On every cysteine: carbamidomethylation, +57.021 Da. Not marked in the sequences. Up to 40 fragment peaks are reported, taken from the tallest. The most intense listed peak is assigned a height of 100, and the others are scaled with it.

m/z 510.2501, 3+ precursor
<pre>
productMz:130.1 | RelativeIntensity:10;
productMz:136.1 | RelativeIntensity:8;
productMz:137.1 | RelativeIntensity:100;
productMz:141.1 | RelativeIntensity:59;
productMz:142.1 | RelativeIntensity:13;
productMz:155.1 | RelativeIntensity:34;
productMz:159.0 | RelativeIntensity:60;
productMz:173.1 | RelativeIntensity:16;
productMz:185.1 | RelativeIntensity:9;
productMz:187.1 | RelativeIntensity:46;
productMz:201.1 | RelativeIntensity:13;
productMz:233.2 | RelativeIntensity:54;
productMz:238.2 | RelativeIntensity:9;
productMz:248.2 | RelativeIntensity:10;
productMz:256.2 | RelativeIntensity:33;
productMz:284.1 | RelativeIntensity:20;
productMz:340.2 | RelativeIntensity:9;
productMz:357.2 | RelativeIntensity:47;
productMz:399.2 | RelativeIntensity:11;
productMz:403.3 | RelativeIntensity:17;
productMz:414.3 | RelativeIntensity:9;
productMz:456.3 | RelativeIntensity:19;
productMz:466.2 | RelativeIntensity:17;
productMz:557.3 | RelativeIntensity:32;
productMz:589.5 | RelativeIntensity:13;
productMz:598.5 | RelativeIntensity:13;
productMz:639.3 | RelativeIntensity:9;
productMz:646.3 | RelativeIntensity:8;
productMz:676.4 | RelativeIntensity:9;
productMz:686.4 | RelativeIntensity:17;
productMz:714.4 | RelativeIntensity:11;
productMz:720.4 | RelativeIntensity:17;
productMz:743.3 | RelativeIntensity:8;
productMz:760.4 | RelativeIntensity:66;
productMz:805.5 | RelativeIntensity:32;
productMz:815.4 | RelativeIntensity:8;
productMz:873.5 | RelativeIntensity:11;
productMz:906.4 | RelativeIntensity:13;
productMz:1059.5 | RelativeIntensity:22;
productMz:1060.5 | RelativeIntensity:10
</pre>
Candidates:
1. GEFK[+8.0142]DEEETVTTK[+8.0142] - firm
Modifications: a heavy SILAC label on K4 and a heavy SILAC label on K13; Chemical formula: C52[13C]12H101N11[15N]4O27; Precursor error: +0.6 ppm; Cleavages seen: 10 of 12; Neutral mass: 1527.728 Da; Residues whose order the peaks leave open: G1-E2, D5-E6
Explained peaks: 155.1 [y1+]; 256.2 [y2+]; 357.2 [y3+]; 456.3 [y4+]; 557.3 [y5+]; 686.4 [y6+]; 815.4 [y7+]; 1059.5 [y9+]; 598.5 [y10++]; 187.1 [b2+]; 714.4 [b6+]; 137.1 [y1-H2O+]; 238.2 [y2-H2O+]; 340.2 [y3-NH3+]; 589.5 [y10-H2O++]; 159.0 [a2+]; 399.2 [y7-H2O++ or y10+++]; 1060.5 [y9+ isotope]

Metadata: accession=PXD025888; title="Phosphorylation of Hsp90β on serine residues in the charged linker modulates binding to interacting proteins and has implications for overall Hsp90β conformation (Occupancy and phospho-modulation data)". Derived from Homo sapiens. Mass spectrometer used: Orbitrap Fusion. Fragment masses are of low resolution, good to about 0.5 m/z.